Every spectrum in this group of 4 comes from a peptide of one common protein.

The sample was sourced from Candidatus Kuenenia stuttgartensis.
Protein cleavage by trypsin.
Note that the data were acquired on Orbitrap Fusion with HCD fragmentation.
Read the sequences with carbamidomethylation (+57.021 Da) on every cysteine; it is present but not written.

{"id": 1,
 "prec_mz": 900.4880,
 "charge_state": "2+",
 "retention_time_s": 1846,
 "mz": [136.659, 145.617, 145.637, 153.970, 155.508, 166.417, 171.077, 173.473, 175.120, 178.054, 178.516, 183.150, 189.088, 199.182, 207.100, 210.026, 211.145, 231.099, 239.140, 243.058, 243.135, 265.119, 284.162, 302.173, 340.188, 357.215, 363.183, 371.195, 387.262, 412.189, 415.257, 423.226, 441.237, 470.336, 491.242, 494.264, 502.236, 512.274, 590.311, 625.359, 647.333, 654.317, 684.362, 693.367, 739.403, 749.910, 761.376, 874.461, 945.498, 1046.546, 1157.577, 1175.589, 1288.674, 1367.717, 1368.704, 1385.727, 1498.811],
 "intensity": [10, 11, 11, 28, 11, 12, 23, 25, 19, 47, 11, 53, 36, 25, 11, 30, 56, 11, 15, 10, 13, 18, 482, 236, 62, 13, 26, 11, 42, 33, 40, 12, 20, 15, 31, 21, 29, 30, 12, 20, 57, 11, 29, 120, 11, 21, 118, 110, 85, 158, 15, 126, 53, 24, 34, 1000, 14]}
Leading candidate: STLIPLETAINGVQGMR (confidence 99%)
Matched peaks:
171.08	b2-H2O
175.12	y1
183.15	IP-CO internal
189.09	b2
211.15	IP internal
231.10	ET internal
243.14	LE internal
284.16	b3-H2O
302.17	b3
340.19	PLE internal
363.18	y3
387.26	a4
415.26	b4
441.24	PLET internal
491.24	y4
512.27	PLETA internal
590.31	y5
625.36	PLETAI internal
647.33	y6
684.36	y13-H2O^2+
693.37	y13^2+
749.91	y14^2+
761.38	y7
874.46	y8
945.50	y9
1046.55	y10
1157.58	y11-H2O
1175.59	y11
1288.67	y12
1367.72	y13-H2O
1368.70	y13-NH3
1385.73	y13
1498.81	y14

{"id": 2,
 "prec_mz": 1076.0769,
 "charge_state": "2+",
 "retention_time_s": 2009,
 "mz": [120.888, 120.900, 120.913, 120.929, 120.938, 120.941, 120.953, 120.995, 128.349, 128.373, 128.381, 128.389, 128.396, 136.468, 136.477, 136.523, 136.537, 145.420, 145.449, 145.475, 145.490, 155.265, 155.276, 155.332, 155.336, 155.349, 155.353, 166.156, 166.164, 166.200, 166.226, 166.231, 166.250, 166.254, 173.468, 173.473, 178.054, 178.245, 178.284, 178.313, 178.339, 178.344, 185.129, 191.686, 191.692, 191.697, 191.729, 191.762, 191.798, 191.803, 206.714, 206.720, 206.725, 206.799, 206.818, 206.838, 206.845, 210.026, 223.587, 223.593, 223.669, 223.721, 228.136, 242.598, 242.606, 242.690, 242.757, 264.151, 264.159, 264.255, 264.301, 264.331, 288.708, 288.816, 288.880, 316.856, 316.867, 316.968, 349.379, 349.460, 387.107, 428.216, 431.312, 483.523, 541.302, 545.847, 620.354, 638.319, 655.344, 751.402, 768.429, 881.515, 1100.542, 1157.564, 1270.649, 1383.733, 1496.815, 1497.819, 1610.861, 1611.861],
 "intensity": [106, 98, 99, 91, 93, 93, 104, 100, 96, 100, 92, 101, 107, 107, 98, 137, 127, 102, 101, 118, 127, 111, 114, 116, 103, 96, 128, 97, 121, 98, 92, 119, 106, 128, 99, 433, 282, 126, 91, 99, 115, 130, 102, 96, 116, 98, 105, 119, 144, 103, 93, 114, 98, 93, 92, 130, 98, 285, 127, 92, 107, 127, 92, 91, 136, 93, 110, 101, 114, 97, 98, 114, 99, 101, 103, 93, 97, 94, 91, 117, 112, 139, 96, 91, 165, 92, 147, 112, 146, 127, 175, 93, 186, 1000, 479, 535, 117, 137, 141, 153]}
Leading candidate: AIENLNILIGSTYEQGFIR (confidence 99%)
Matched peaks:
185.13	b2
428.22	b4
541.30	b5
620.35	y5
638.32	b6-NH3
655.34	b6
751.40	b7-NH3
768.43	b7
881.52	b8
1100.54	y9
1157.56	y10
1270.65	y11
1383.73	y12
1496.82	y13
1497.82	y13 iso1
1610.86	y14
1611.86	y14 iso1

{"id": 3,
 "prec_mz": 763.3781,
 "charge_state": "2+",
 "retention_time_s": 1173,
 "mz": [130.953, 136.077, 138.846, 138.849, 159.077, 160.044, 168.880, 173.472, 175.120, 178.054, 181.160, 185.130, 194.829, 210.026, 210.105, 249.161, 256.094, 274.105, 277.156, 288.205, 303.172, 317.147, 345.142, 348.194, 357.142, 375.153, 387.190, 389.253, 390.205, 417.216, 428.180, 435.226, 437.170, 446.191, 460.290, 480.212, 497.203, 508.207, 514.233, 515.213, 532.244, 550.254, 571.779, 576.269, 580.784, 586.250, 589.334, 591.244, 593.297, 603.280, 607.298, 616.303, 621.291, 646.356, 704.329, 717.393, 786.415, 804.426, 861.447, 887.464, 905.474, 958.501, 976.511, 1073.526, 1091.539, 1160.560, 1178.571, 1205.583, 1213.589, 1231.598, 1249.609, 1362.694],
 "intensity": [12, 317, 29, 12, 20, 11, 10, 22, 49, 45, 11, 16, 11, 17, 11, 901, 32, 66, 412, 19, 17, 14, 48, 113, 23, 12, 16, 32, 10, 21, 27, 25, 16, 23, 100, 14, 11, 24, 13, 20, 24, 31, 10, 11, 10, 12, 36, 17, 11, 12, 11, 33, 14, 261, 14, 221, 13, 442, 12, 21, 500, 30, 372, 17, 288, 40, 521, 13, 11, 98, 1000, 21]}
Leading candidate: YIASDATSAGEATIR (confidence 99%)
Matched peaks:
136.08	imm. Y
159.08	AS internal
175.12	y1
185.13	IA internal
249.16	a2
256.09	ASD-H2O internal
274.11	ASD internal
277.16	b2
288.21	y2
317.15	TSAG internal
345.14	ASDA internal
348.19	b3
375.15	SDAT internal
387.19	IASD internal
389.25	y3
417.22	b4-H2O
435.23	b4
460.29	y4
532.24	b5-H2O
550.25	b5
580.78	y12-H2O^2+
589.33	y5
593.30	a6
603.28	b6-H2O
616.30	y13-H2O^2+
621.29	b6
646.36	y6
704.33	b7-H2O
717.39	y7
786.42	y8-H2O
804.43	y8
887.46	y9-H2O
905.47	y9
958.50	y10-H2O
976.51	y10
1073.53	y11-H2O
1091.54	y11
1160.56	y12-H2O
1178.57	y12
1231.60	y13-H2O
1249.61	y13
1362.69	y14

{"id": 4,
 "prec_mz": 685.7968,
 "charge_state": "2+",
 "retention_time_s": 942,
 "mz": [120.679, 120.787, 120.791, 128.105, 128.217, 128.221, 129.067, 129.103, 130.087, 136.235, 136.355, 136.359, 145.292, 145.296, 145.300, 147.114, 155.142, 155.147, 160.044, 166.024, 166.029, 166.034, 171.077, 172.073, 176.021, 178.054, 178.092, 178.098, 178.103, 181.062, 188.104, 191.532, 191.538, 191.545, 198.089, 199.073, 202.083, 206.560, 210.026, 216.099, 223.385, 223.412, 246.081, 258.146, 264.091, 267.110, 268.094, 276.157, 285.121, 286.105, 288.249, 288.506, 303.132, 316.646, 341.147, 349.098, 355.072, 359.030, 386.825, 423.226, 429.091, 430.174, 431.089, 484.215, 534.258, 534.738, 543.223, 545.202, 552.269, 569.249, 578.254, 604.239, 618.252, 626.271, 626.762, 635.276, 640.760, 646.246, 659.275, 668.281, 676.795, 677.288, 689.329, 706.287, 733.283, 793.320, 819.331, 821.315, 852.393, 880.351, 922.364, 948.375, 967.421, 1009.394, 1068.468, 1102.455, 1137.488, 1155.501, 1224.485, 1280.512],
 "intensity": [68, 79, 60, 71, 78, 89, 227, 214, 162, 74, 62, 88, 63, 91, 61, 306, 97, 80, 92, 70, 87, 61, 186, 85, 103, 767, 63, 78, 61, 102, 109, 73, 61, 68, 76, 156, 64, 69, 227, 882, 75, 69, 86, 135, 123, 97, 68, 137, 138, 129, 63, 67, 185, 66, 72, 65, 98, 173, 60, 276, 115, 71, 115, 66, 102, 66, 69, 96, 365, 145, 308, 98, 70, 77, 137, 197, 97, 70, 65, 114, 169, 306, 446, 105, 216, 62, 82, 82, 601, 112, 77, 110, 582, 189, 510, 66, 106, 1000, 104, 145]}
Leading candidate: TNSTDYHEFEK (confidence 99%)
Matched peaks:
129.10	y1-H2O
130.09	y1-NH3
147.11	y1
188.10	a2
198.09	b2-H2O
199.07	b2-NH3
202.08	NS internal
216.10	b2
258.15	y2-H2O
267.11	HE internal
276.16	y2
285.12	b3-H2O
286.11	b3-NH3
303.13	b3
423.23	y3
430.17	YHE internal
484.22	y7^2+
534.26	y4-H2O
534.74	y8^2+
543.22	HEFE internal
545.20	DYHE internal
552.27	y4
569.25	y9-H2O^2+
578.25	y9^2+
604.24	b10-NH3^2+
626.27	y10-H2O^2+
626.76	y10-NH3^2+
635.28	y10^2+
676.80	precursor-H2O^2+
677.29	precursor-NH3^2+
689.33	y5
819.33	b7
852.39	y6
948.38	b8
967.42	y7
1068.47	y8
1137.49	y9-H2O
1155.50	y9
1224.49	b10

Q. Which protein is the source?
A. Efflux pump membrane transporter BepE (acrB, Q1Q0X7, Kuenenia stuttgartiensis).

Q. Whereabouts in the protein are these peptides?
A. STLIPLETAINGVQGMR (60-76), YIASDATSAGEATIR (77-91), TNSTDYHEFEK (686-696), AIENLNILIGSTYEQGFIR (744-762).

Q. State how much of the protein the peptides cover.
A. A total of 62 of 1078 residues (6%).